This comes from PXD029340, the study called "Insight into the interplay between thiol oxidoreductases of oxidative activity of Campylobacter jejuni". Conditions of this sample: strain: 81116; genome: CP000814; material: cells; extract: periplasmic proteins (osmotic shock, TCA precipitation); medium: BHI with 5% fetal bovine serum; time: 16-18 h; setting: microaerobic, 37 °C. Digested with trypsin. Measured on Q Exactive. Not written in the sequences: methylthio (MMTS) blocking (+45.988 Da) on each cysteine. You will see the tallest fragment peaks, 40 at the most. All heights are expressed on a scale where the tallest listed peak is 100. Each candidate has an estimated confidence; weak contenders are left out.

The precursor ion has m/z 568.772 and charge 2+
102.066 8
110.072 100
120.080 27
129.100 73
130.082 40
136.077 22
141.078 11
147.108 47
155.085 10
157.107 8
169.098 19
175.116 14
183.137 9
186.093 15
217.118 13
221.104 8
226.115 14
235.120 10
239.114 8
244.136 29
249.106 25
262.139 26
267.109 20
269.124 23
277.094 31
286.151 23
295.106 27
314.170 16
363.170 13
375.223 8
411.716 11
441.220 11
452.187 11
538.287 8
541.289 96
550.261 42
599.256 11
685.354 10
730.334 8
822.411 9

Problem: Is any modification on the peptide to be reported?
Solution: No modification to report.

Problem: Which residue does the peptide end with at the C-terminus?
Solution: It is lysine (K).

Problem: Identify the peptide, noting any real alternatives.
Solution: ANEHFYLDK
How sure: 0.99

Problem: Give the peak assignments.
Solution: 110.072 (H immonium) | 120.080 (F immonium) | 136.077 (Y immonium) | 262.139 (y2) | 375.223 (y3) | 452.187 (b4) | 538.287 (y4) | 599.256 (b5) | 685.354 (y5) | 822.411 (y6)

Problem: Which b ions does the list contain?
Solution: b4 and b5.

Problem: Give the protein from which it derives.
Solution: ABC transporter substrate-binding protein (CNS02_01655, A0A5T1AYS2), residues 195 to 203 (shared; other genes: 41).

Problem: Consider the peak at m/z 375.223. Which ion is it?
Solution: The m/z 375.223 peak is y3, meaning the last 3 residues (LDK), charge 1+.